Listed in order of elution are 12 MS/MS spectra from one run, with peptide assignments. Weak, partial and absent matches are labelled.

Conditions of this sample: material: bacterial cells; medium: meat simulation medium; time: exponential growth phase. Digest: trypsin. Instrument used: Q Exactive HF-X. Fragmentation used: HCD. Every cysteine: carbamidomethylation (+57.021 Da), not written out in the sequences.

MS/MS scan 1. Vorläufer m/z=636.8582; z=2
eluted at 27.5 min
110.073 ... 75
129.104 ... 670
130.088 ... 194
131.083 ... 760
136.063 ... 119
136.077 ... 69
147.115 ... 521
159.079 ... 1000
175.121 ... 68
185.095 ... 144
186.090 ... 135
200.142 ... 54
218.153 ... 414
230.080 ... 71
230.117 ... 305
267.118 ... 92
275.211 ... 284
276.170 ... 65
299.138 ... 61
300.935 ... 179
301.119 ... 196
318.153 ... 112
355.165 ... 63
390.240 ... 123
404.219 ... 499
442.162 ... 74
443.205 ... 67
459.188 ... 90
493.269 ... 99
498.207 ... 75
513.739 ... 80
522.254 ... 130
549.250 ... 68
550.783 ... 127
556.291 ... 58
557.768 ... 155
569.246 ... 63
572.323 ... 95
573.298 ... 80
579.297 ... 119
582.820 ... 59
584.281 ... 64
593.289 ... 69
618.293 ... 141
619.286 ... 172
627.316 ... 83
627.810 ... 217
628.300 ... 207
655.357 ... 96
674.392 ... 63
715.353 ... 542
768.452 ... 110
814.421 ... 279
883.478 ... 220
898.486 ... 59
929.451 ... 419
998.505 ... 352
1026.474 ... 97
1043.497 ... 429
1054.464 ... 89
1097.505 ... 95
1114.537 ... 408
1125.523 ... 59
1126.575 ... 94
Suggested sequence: GRNDLVIDDKK
Assignment confidence: 0.98
Chemical formula: C53H93N17O19; Precursor neutral mass: 1271.702 Da
Fragment matches:
| m/z | ion |
|---|---|
| 147.115 | y1 |
| 275.211 | y2 |
| 390.240 | y3 |
| 443.205 | b4 |
| 556.291 | b5 |
| 655.357 | b6 |
| 768.452 | b7 |
| 883.478 | b8 |
| 998.505 | b9 |
| 129.104 | y1-H2O |
| 130.088 | y1-NH3 |

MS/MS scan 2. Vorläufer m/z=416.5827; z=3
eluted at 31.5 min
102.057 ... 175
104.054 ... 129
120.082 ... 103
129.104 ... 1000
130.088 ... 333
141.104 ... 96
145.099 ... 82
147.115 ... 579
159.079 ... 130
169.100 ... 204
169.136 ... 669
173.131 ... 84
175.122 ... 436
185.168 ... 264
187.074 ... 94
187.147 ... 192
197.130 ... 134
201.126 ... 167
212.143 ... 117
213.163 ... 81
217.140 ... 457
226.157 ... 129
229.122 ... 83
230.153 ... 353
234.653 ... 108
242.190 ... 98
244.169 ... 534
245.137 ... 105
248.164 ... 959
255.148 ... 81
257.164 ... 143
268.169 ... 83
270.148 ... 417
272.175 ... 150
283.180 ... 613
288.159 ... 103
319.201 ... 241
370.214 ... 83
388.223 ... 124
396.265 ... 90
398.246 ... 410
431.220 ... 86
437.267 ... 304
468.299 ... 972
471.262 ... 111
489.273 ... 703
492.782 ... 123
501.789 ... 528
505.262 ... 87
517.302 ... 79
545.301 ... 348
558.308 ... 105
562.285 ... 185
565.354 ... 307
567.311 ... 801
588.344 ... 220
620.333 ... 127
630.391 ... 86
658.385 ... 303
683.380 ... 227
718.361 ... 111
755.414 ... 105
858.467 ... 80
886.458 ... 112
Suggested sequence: GETKPVAPPVPR
Assignment confidence: 0.90
Chemical formula: C56H94N16O16; Precursor neutral mass: 1246.726 Da
Fragment matches:
| m/z | ion |
|---|---|
| 175.122 | y1 |
| 272.175 | y2 |
| 468.299 | y4 |
| 234.653 | y4 2+ |
| 565.354 | y5 |
| 283.180 | y5 2+ |
| 187.074 | b2 |
| 683.380 | b7 |
| 255.148 | y2-NH3 |
| 159.079 | a2 |
| 102.057 | imm E |

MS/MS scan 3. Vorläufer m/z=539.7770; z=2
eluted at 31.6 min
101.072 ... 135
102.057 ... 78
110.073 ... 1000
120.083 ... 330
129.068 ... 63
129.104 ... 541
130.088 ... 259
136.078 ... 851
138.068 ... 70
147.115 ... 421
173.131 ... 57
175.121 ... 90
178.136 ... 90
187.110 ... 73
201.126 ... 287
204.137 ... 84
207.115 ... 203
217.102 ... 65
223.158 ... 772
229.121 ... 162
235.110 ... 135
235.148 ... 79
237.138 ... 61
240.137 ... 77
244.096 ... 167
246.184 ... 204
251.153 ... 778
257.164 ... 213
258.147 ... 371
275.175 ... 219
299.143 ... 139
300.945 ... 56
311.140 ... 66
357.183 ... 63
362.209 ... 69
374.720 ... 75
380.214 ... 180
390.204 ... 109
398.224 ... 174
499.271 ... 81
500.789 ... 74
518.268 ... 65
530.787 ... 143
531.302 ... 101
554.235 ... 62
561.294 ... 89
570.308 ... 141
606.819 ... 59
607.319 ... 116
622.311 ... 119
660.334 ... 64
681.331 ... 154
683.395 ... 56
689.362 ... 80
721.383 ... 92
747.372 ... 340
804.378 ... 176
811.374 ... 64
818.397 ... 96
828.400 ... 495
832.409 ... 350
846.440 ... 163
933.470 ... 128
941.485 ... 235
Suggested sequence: HLFYQDQK
Assignment confidence: 0.99
Chemical formula: C50H71N13O14; Precursor neutral mass: 1077.539 Da
Fragment matches:
| m/z | ion |
|---|---|
| 147.115 | y1 |
| 275.175 | y2 |
| 390.204 | y3 |
| 518.268 | y4 |
| 681.331 | y5 |
| 828.400 | y6 |
| 941.485 | y7 |
| 251.153 | b2 |
| 398.224 | b3 |
| 561.294 | b4 |
| 804.378 | b6 |
| 129.104 | y1-H2O |
| 130.088 | y1-NH3 |
| 257.164 | y2-H2O |
| 258.147 | y2-NH3 |
| 811.374 | y6-NH3 |
| 380.214 | b3-H2O |
| 223.158 | a2 |
| 244.096 | int. QD |
| 554.235 | int. FYQD |
| 101.072 | imm Q |
| 110.073 | imm H |
| 120.083 | imm F |
| 136.078 | imm Y |

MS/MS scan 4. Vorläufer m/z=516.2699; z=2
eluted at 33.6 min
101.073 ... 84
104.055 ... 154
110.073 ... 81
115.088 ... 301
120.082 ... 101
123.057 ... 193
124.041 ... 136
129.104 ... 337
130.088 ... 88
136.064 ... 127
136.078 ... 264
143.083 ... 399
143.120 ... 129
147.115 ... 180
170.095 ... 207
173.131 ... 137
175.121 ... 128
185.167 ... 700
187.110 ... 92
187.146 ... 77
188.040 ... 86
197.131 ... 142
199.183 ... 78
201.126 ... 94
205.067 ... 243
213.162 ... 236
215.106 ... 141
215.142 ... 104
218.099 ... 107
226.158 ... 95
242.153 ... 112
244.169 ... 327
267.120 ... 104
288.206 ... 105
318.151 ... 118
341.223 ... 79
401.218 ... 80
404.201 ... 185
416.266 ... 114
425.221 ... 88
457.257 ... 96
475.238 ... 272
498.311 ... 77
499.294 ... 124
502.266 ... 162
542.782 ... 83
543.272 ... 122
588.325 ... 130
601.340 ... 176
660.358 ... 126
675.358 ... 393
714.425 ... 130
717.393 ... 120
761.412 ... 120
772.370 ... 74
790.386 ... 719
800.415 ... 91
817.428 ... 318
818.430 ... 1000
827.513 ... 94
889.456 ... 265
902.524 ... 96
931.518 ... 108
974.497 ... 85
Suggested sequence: AAVDSLACPK
Assignment confidence: 0.99
Chemical formula: C43H74N12O15S; From protein: Glutamate racemase (murI, A0A2R8A1S9); Precursor neutral mass: 1030.525 Da
Fragment matches:
| m/z | ion |
|---|---|
| 147.115 | y1 |
| 244.169 | y2 |
| 404.201 | y3 |
| 475.238 | y4 |
| 588.325 | y5 |
| 675.358 | y6 |
| 790.386 | y7 |
| 889.456 | y8 |
| 143.083 | b2 |
| 242.153 | b3 |
| 129.104 | y1-H2O |
| 130.088 | y1-NH3 |
| 226.158 | y2-H2O |
| 772.370 | y7-H2O |
| 115.088 | a2 |

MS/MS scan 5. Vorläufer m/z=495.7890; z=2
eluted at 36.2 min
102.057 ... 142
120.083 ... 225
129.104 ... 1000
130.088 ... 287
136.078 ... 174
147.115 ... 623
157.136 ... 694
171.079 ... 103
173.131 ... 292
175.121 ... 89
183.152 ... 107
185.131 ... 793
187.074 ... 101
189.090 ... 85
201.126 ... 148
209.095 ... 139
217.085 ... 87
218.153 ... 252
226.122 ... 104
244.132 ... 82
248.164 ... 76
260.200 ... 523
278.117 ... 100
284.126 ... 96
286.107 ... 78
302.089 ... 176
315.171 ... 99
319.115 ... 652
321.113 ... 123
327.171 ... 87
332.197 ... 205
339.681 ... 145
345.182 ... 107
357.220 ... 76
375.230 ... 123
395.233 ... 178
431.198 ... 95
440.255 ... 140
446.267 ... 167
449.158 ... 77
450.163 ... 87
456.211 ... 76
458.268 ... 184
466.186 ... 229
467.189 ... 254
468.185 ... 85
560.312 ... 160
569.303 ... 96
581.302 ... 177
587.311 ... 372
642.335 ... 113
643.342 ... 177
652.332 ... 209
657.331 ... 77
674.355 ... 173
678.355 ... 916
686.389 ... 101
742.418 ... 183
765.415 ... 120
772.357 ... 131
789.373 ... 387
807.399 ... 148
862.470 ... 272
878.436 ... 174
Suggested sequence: KPIFAVCR
Assignment confidence: 0.90
Chemical formula: C45H75N13O10S; Precursor neutral mass: 989.563 Da
Fragment matches:
| m/z | ion |
|---|---|
| 175.121 | y1 |
| 652.332 | y5 |
| 765.415 | y6 |
| 862.470 | y7 |
| 120.083 | imm F |

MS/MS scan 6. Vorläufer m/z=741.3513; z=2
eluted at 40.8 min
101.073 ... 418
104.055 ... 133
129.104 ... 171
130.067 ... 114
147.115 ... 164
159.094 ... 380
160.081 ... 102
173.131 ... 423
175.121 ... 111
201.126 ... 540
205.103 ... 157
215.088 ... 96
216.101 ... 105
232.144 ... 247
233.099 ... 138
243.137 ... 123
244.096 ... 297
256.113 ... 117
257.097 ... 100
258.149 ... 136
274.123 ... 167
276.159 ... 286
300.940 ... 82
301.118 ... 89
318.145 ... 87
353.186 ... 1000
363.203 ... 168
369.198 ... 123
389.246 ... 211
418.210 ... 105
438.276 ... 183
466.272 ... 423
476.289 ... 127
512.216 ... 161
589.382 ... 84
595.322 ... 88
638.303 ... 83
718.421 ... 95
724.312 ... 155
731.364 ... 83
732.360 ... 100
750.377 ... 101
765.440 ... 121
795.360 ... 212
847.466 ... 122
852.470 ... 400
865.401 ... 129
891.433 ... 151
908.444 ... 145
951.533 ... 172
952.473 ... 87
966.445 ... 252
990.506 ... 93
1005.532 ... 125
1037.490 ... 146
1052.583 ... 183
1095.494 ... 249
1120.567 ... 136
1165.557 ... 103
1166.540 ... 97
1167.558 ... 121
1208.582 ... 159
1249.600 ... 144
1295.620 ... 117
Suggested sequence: TSQQELADM[+15.9949]MVGR
Assignment confidence: 0.50
Close rivals: TSQQELADMM[+15.9949]VGR, 0.40
The fragments leave the site open.
Precursor neutral mass: 1480.688 Da
Fragment matches, assuming the first:
| m/z | ion |
|---|---|
| 175.121 | y1 |
| 232.144 | y2 |
| 795.360 | y7 |
| 908.444 | y8 |
| 1037.490 | y9 |
| 1165.557 | y10 |
| 731.364 | y7-CH4SO |
| 638.303 | y11-H2O 2+ |
| 101.073 | imm Q |
| 104.055 | imm M |
Probably mixed in: MTEDGTEEIISTR, charge 2, m/z 741.35; its peaks: b2 233.099, y3 363.203, y4 476.289, y6 718.421, y7 847.466, y9 1005.532, y10 1120.567, y11 1249.600

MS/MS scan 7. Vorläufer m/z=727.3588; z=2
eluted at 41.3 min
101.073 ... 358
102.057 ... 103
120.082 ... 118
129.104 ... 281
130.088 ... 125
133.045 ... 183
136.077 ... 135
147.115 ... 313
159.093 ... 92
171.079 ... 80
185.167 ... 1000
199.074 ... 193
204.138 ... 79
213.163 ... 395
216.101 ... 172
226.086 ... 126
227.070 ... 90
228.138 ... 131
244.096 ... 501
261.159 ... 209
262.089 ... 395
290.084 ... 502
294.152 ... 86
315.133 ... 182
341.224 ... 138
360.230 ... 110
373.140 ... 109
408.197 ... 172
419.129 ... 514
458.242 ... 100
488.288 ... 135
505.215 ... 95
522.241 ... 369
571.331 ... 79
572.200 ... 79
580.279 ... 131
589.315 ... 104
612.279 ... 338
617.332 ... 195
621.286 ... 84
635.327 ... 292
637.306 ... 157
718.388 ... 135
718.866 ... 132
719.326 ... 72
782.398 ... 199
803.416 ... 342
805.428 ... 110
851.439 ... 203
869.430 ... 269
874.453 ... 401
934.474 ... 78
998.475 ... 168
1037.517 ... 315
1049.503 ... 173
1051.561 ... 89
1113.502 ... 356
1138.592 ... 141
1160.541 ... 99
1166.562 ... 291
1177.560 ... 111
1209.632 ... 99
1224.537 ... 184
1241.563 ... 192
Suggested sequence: LVQDESFLNNM[+15.9949]K
Assignment confidence: 0.90
Chemical formula: C62H100N16O22S; From protein: Endolytic murein transglycosylase (mltG, A0A7Z8CXL3); Precursor neutral mass: 1452.703 Da
Fragment matches:
| m/z | ion |
|---|---|
| 147.115 | y1 |
| 294.152 | y2 |
| 408.197 | y3 |
| 522.241 | y4 |
| 635.327 | y5 |
| 782.398 | y6 |
| 869.430 | y7 |
| 998.475 | y8 |
| 1113.502 | y9 |
| 1241.563 | y10 |
| 621.286 | y10 2+ |
| 213.163 | b2 |
| 341.224 | b3 |
| 129.104 | y1-H2O |
| 130.088 | y1-NH3 |
| 458.242 | y4-CH4SO |
| 505.215 | y4-NH3 |
| 571.331 | y5-CH4SO |
| 805.428 | y7-CH4SO |
| 934.474 | y8-CH4SO |
| 1049.503 | y9-CH4SO |
| 1177.560 | y10-CH4SO |
| 1224.537 | y10-NH3 |
| 612.279 | y10-H2O 2+ |
| 185.167 | a2 |
| 373.140 | int. QDE |
| 101.073 | imm Q |
| 102.057 | imm E |
| 120.082 | imm F |
Probably mixed in: CEEYAWEQVNK, charge 2, m/z 728.32; its peaks: y2 261.159, b2 290.084, y3 360.230, b3 419.129, y4 488.288, y5 617.332, y6 803.416, y7 874.453, y8 1037.517, y9 1166.562

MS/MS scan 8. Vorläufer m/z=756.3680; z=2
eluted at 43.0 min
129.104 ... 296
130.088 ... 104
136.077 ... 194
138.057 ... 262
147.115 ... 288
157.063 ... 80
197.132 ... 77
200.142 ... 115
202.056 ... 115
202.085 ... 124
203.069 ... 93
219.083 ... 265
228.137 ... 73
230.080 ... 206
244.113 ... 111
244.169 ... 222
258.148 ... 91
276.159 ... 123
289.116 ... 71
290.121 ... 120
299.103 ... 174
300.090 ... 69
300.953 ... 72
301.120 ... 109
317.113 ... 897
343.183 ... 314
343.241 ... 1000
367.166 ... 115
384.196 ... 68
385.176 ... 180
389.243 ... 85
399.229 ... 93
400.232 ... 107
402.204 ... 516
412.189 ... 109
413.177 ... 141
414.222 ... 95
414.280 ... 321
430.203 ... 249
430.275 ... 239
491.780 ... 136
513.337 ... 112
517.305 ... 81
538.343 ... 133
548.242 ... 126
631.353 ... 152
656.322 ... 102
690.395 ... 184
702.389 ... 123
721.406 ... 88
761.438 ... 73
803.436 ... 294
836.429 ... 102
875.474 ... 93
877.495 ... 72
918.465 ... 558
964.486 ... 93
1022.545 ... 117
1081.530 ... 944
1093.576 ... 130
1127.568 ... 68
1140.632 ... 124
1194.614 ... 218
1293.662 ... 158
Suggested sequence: AM[+15.9949]AEAFNAPYPSVK
Assignment confidence: 0.90
Chemical formula: C68H102N16O21S; Precursor neutral mass: 1510.721 Da
Fragment matches:
| m/z | ion |
|---|---|
| 147.115 | y1 |
| 430.275 | y4 |
| 690.395 | y6 |
| 875.474 | y8 |
| 1022.545 | y9 |
| 1093.576 | y10 |
| 1293.662 | y12 |
| 219.083 | b2 |
| 290.121 | b3 |
| 129.104 | y1-H2O |
| 130.088 | y1-NH3 |
| 136.077 | imm Y |

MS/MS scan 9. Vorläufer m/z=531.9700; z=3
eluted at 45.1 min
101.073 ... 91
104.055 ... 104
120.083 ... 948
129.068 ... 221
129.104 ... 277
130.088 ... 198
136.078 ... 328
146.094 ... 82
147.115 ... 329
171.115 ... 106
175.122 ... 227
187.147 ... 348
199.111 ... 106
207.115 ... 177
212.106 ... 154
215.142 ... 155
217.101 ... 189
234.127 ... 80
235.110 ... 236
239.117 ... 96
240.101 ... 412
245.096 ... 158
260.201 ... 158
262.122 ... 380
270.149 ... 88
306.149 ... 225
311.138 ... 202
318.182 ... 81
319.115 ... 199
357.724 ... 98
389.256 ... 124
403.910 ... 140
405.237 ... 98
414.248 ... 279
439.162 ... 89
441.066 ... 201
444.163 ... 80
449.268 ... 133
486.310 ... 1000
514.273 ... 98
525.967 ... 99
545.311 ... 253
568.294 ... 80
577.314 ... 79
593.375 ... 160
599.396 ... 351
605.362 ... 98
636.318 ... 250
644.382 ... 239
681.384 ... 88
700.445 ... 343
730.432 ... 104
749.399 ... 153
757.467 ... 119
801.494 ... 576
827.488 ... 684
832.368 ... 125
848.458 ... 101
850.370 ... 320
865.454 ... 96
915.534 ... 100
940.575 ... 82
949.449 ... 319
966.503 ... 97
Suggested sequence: QQAGPTALPHGLYLK
Assignment confidence: 0.99
Chemical formula: C73H116N20O20; From protein: tRNA pseudouridine synthase A (truA, A0A2R7ZU35); Precursor neutral mass: 1592.888 Da
Fragment matches:
| m/z | ion |
|---|---|
| 147.115 | y1 |
| 260.201 | y2 |
| 593.375 | y5 |
| 730.432 | y6 |
| 827.488 | y7 |
| 414.248 | y7 2+ |
| 940.575 | y8 |
| 605.362 | y11 2+ |
| 129.104 | y1-H2O |
| 130.088 | y1-NH3 |
| 239.117 | b2-H2O |
| 240.101 | b2-NH3 |
| 311.138 | b3-NH3 |
| 636.318 | b7-H2O |
| 749.399 | b8-H2O |
| 577.314 | b12-H2O 2+ |
| 101.073 | a1 |
| 525.967 | precursor-H2O 3+ |
| 270.149 | int. PTA |
| 568.294 | int. PHGLY |
| 681.384 | int. PHGLYL |
| 136.078 | imm Y |

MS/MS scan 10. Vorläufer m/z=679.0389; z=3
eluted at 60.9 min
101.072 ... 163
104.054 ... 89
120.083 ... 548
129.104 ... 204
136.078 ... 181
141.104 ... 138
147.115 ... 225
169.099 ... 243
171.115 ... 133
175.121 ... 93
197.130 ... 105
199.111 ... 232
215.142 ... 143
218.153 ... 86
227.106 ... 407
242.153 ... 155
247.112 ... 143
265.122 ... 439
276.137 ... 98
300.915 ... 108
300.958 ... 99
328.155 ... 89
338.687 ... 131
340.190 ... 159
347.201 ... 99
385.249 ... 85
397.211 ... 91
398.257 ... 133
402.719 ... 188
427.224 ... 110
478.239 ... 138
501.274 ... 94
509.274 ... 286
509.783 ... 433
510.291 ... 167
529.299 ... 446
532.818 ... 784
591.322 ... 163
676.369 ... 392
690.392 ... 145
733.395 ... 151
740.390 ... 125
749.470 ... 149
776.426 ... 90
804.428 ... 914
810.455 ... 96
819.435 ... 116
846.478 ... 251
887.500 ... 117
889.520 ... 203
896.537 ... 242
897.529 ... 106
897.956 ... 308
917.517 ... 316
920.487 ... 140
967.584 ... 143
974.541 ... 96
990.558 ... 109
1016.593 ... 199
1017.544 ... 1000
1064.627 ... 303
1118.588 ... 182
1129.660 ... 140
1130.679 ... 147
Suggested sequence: RLQMFQITPTEVIEAMK
Assignment confidence: 0.99
Chemical formula: C90H151N23O26S2; From protein: Ribonuclease M5 (rnmV, A0A2R8A451); Precursor neutral mass: 2034.095 Da
Fragment matches:
| m/z | ion |
|---|---|
| 147.115 | y1 |
| 478.239 | y4 |
| 591.322 | y5 |
| 690.392 | y6 |
| 819.435 | y7 |
| 920.487 | y8 |
| 1017.544 | y9 |
| 509.274 | y9 2+ |
| 1118.588 | y10 |
| 398.257 | b3 |
| 529.299 | b4 |
| 676.369 | b5 |
| 338.687 | b5 2+ |
| 804.428 | b6 |
| 402.719 | b6 2+ |
| 917.517 | b7 |
| 509.783 | b8 2+ |
| 129.104 | y1-H2O |
| 501.274 | b8-NH3 2+ |
| 889.520 | a7 |
| 171.115 | int. TP-CO |
| 197.130 | int. IT-H2O |
| 199.111 | int. TP |
| 215.142 | int. IT |
| 242.153 | int. LQ |
| 276.137 | int. FQ |
| 328.155 | int. PTE |
| 427.224 | int. PTEV |
| 101.072 | imm Q |
| 104.054 | imm M |
| 120.083 | imm F |

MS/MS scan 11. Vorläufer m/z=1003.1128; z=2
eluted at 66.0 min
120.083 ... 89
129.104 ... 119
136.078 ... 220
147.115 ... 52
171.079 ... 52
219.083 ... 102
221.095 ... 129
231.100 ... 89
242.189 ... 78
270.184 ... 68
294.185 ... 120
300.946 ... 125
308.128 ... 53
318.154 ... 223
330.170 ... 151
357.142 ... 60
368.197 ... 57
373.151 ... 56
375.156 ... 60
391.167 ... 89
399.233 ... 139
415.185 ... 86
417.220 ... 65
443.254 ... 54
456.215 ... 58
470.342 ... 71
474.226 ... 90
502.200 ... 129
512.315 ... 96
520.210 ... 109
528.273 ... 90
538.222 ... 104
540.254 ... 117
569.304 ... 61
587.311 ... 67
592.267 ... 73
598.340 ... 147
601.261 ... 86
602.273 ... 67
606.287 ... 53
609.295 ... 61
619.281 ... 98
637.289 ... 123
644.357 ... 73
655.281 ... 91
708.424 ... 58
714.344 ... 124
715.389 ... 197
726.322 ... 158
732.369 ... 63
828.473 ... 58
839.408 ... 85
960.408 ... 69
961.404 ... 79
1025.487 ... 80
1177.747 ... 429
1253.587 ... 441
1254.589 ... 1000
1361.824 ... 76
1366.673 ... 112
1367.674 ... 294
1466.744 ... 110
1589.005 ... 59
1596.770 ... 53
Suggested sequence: M[+15.9949]AVVGGIAIPGVNINLPIIK
Assignment confidence: 0.90
Chemical formula: C92H161N23O24S; From protein: Class A sortase (CKN69_08945, A0A2R7ZVL6); Precursor neutral mass: 2004.211 Da
Fragment matches:
| m/z | ion |
|---|---|
| 147.115 | y1 |
| 470.342 | y4 |
| 1177.747 | y11 |
| 1589.005 | y16 |
| 219.083 | b2 |
| 318.154 | b3 |
| 417.220 | b4 |
| 644.357 | b7 |
| 715.389 | b8 |
| 828.473 | b9 |
| 129.104 | y1-H2O |
| 242.189 | y2-H2O |
Probably mixed in: YGSTEVLPMWIADMDFK, charge 2, m/z 1001.99; its peaks: b2 221.095, y2 294.185, b3 308.128, b5 538.222, y4 540.254, b6 637.289, y5 655.281, y6 726.322, y7 839.408, y8 1025.487, y10 1253.587, y11 1366.673

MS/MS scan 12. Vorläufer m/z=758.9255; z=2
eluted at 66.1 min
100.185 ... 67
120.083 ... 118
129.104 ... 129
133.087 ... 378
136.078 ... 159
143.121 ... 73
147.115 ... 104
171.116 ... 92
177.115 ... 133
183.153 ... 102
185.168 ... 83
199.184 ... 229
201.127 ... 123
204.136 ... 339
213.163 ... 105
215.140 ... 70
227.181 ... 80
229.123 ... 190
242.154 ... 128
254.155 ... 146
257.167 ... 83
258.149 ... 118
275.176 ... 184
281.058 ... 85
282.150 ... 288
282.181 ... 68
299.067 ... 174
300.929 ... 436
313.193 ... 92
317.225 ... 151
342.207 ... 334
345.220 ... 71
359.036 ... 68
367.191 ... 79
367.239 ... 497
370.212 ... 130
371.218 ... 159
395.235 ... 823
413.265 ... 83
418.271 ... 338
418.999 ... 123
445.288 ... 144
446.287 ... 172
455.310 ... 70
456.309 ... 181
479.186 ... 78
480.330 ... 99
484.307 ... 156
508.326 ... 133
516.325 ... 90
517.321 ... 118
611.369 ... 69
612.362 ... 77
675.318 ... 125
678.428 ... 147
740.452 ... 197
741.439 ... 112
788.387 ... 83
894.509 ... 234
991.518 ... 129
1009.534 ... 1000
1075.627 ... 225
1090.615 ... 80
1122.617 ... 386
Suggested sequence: [-17.0265]-QAVLIDSEFITLGK
Assignment confidence: 0.99
Chemical formula: C70H113N15O22; Precursor neutral mass: 1515.836 Da
Fragment matches:
| m/z | ion |
|---|---|
| 147.115 | y1 |
| 204.136 | y2 |
| 317.225 | y3 |
| 418.271 | y4 |
| 678.428 | y6 |
| 894.509 | y8 |
| 1009.534 | y9 |
| 1122.617 | y10 |
| 282.150 | b3 |
| 395.235 | b4 |
| 508.326 | b5 |
| 129.104 | y1-H2O |
| 991.518 | y9-H2O |
| 254.155 | a3 |
| 367.239 | a4 |
| 342.207 | int. LID |
| 479.186 | int. DSEF |
| 120.083 | imm F |